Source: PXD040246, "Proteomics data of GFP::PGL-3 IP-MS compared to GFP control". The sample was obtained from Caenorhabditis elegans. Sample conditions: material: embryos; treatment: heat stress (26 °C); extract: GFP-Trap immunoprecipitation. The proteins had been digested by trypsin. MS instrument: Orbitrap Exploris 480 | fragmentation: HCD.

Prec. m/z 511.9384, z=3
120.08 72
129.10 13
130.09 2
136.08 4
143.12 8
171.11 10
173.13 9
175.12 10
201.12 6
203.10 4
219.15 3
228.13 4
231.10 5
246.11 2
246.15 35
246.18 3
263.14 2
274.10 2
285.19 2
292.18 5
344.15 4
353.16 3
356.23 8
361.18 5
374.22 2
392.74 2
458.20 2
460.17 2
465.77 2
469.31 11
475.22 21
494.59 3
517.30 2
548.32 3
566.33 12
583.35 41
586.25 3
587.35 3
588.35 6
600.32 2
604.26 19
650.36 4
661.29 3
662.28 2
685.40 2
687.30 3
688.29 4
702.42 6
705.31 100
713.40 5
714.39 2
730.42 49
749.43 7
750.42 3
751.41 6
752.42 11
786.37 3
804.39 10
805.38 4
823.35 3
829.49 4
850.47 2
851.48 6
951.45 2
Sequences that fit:
* KGVAINFVTENDAR - 0.99
Mass error: -0.9 ppm
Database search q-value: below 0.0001
Protein's organism: Caenorhabditis elegans
Observed mass: 1532.793 Da
Explained peaks:
ion	m/z
Imm-F	120.08
int. VA-CO	143.12
int. VA	171.11
int. VT-CO	173.13
y1	175.12
int. VT	201.12
int. TE-CO	203.10
int. IN	228.13
int. TE	231.10
y2	246.15
b3	285.19
b6 2+	292.18
y3-NH3	344.15
y6 2+	353.16
b4	356.23
y3	361.18
y4-NH3	458.20
int. TEND	460.17
b9 2+	465.77
b5	469.31
y4	475.22
b6-NH3	566.33
b6	583.35
y5-H2O	586.25
y5	604.26
y6-H2O	687.30
y6-NH3	688.29
a7	702.42
y6	705.31
b7	730.42
y7-H2O	786.37
b8	829.49
y8	951.45